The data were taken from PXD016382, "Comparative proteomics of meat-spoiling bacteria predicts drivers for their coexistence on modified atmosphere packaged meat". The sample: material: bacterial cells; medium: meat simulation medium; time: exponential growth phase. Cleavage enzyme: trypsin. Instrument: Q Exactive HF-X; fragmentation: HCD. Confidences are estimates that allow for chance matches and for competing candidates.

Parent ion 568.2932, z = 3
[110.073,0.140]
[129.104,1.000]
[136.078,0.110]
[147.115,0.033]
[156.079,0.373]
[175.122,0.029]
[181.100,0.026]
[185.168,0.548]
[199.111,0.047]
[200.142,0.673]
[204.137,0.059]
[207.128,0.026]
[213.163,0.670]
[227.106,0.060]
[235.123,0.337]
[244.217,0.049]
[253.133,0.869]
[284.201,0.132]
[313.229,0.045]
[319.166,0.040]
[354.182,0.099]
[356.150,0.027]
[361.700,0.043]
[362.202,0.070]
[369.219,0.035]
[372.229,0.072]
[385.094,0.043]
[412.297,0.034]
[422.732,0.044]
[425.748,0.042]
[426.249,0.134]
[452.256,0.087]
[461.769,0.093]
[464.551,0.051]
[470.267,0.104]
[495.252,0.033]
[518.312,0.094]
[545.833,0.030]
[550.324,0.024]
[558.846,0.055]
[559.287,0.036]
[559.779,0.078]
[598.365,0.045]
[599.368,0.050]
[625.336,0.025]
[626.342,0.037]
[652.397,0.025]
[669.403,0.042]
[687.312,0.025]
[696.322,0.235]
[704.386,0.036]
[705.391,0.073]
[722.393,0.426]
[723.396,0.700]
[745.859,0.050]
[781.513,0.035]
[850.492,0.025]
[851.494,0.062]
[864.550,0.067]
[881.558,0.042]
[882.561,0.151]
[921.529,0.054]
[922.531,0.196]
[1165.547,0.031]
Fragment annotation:
147.115: y(1) +K
204.137: y(2) +G
319.166: y(3) +N(deam)
1165.547: y(10)
696.322: y(12)++ +PE
464.551: y(12)+++
745.859: y(13)++ +V
213.163: b(2) +VL
129.104: y(1)-H2O
687.312: y(12)-H2O++
185.168: a(2)
Candidate: VLVPEEEETETKN(deam)GK, 60%
Observed mass: 1701.858 Da